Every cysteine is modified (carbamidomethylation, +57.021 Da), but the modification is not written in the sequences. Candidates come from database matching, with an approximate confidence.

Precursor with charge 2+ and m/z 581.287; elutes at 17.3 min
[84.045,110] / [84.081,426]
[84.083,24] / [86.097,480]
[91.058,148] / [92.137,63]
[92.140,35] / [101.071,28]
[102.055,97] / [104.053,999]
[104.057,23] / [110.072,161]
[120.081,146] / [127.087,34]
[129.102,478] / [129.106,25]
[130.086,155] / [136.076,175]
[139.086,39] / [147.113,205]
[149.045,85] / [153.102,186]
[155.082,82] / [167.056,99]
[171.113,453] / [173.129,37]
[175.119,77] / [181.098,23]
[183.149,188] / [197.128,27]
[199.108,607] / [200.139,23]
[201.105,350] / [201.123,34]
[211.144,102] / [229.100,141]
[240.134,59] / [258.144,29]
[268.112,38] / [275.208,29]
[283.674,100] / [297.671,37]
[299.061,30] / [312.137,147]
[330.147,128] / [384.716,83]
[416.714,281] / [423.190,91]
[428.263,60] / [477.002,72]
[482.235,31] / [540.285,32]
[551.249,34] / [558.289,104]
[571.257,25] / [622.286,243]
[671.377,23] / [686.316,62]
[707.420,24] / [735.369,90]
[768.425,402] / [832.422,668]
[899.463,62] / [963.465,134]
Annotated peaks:
m/z 147.113: y1 +K
m/z 423.190: y3 +M[Oxidation]E
m/z 551.249: y4 +Q
m/z 622.286: y5 +A
m/z 735.369: y6 +I
m/z 832.422: y7 +P
m/z 416.714: y7 2+
m/z 963.465: y8 +M
m/z 482.235: y8 2+
m/z 199.108: b2 +TP
m/z 330.147: b3 +M
m/z 540.285: b5 +PI
m/z 129.102: y1-H2O
m/z 130.086: y1-NH3
m/z 258.144: y2-H2O
m/z 558.289: y5-CH4SO
m/z 768.425: y7-CH4SO
m/z 384.716: y7-CH4SO 2+
m/z 899.463: y8-CH4SO
m/z 181.098: b2-H2O
m/z 312.137: b3-H2O
m/z 171.113: a2
m/z 183.149: internal PI-CO
m/z 201.105: internal PM-CO
m/z 211.144: internal PI
m/z 229.100: internal PM
m/z 686.316: internal PIAQM[Oxidation]E
m/z 84.045: imm(E-H2O)
m/z 84.081: imm(K-NH3)
m/z 86.097: imm(L/I)
m/z 101.071: imm(Q)
m/z 102.055: imm(E)
m/z 104.053: imm(M)
Candidates:
1) TPMPIAQM[Oxidation]EK - almost certain
Molecular formula: C49H84N12O16S2
Calculated monoisotopic mass: 1160.5570 Da
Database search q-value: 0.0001
Species: Roseburia intestinalis
Order not shown by the fragments: T1-P2, M8-E9

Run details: The sample analysed here came from Roseburia intestinalis L1-82. Sample conditions: strain: L1-82; genome: PRJNA30005; medium: YCFA with 0.5% glucose; time: mid-exponential phase. Digested with trypsin. Note that the data were acquired on Q Exactive with HCD fragmentation.